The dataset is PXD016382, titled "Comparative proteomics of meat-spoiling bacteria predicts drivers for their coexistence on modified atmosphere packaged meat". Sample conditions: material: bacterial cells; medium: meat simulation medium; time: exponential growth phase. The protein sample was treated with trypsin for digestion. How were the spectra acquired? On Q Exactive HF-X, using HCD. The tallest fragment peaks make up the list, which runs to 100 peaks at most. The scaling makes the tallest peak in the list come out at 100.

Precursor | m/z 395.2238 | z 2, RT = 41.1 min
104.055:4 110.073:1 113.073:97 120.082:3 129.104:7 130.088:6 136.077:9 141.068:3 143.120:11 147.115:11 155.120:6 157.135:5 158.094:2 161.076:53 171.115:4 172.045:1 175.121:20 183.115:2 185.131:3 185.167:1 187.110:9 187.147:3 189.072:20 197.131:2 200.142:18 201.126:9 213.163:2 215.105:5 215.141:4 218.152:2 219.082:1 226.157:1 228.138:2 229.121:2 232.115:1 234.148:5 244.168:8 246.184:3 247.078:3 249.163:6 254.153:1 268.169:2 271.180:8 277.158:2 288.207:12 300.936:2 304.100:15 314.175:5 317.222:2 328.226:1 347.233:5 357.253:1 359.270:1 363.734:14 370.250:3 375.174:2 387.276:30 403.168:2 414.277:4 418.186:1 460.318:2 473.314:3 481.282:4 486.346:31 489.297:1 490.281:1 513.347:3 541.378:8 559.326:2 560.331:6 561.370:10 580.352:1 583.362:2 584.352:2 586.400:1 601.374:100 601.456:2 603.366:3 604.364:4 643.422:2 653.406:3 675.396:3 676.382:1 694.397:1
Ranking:
* GMDVVLR 99%
Modifications: none; Precursor error: +14.7 ppm; Bonds covered: 5 of 6; Taxon: Leuconostoc gasicomitatum; Residues whose order the peaks leave open: G1-M2
Peak identities:
  104.055 imm M
  158.094 y1-NH3
  161.076 a2
  175.121 y1
  185.167 int. VL-CO
  187.110 int. DV-CO
  189.072 b2
  213.163 int. VL
  215.105 int. DV
  219.082 int. MD-CO
  247.078 int. MD
  271.180 y2-NH3
  288.207 y2
  304.100 b3
  314.175 int. DVV
  370.250 y3-NH3
  375.174 a4
  387.276 y3
  403.168 b4
  486.346 y4
  583.362 y5-H2O
  584.352 y5-NH3
  601.374 y5